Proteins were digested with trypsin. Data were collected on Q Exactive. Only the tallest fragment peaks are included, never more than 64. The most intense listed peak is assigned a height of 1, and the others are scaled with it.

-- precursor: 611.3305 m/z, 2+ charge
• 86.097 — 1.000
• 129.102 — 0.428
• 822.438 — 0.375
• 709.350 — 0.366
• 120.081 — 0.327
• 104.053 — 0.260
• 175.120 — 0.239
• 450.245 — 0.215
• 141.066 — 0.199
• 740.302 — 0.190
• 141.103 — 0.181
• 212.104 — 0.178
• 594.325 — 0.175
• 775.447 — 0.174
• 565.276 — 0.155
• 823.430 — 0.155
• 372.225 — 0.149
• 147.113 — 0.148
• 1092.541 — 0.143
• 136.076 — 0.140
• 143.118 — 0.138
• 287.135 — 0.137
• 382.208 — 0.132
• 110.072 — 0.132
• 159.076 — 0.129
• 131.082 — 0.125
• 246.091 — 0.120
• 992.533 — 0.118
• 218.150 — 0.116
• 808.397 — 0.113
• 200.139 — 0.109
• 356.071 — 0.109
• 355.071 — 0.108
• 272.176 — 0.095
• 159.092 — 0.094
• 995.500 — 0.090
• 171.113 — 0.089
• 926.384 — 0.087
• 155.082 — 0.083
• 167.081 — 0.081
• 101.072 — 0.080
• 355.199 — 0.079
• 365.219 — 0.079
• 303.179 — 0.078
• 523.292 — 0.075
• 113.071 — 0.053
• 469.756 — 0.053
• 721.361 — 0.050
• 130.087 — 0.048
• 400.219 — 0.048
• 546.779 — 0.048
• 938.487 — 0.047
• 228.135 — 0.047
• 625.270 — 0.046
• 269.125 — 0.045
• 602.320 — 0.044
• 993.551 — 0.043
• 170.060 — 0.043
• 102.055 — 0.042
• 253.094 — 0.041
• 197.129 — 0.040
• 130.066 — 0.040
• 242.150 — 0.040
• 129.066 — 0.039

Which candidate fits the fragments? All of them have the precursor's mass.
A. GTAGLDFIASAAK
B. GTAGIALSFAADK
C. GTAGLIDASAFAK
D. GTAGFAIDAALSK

Candidate C, GTAGLIDASAFAK.

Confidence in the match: near certain
Annotation: 86.097 immonium L/I, 101.072 AG-CO internal, 120.081 immonium F, 129.066 AG internal, 129.102 y1-H2O, 130.087 y1-NH3, 131.082 a2, 141.066 b2-H2O, 143.118 GL-CO internal, 147.113 y1, 159.076 b2, 171.113 GL internal, 200.139 y2-H2O, 212.104 b3-H2O, 218.150 y2, 242.150 AGL internal, 269.125 b4-H2O, 287.135 b4, 365.219 y3, 372.225 a5, 382.208 b5-H2O, 400.219 b5, 523.292 y5, 594.325 y6, 602.320 parent-H2O²⁺, 709.350 y7, 822.438 y8, 992.533 y10